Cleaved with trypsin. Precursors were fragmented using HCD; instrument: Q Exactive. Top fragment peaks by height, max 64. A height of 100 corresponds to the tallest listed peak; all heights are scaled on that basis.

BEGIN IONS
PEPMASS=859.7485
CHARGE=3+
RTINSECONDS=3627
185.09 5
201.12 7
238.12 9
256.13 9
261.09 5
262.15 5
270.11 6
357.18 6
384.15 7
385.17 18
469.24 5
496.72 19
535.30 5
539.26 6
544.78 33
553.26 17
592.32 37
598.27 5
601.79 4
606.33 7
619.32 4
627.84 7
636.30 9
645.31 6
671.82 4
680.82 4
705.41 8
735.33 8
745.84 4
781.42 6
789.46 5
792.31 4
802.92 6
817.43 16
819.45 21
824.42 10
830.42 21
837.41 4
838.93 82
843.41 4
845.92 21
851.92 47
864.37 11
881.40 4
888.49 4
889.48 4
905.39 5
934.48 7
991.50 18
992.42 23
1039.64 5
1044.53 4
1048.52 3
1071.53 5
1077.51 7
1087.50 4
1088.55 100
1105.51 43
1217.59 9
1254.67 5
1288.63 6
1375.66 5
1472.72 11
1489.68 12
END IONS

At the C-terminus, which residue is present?
Arginine, symbol R.

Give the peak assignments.
- y4, 535.30
- y5 +G, 592.32
- y6 +I, 705.41
- y7 +N, 819.45
- y8 +D, 934.48
- y9 +G, 991.50
- y10 +P, 1088.55
- y10++, 544.78
- y11 +E, 1217.59
- y12 +A, 1288.63
- y13 +S, 1375.66
- y14 +P, 1472.72
- b2 +TV, 201.12
- b5 +EMH, 598.27
- b6 +H, 735.33
- b7 +E, 864.37
- b8++ +Q, 496.72
- b9 +L, 1105.51
- b9++, 553.26
- b10++ +P, 601.79
- b11++ +S, 645.31
- b12++ +A, 680.82
- b13 +E, 1489.68
- y10-NH3, 1071.53
- b9-H2O, 1087.50
- b11-H2O++, 636.30
- b12-H2O++, 671.82
- a9, 1077.51
- internal PS, 185.09
- internal PSA-H2O, 238.12
- internal PSA, 256.13
- internal EM, 261.09
- internal PGD, 270.11
- internal PGDN, 384.15
- internal PSAE, 385.17

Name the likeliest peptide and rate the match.
* TVEMHHEQLPSAEPGDNIGFNVR 0.99

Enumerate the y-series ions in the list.
y4, y5, y6, y7, y8, y9, y10, y11, y12, y13 and y14.

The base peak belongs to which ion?
The peak at m/z 1088.55 is assigned to y10, which represents the last 10 residues (PGDNIGFNVR), charge 1+.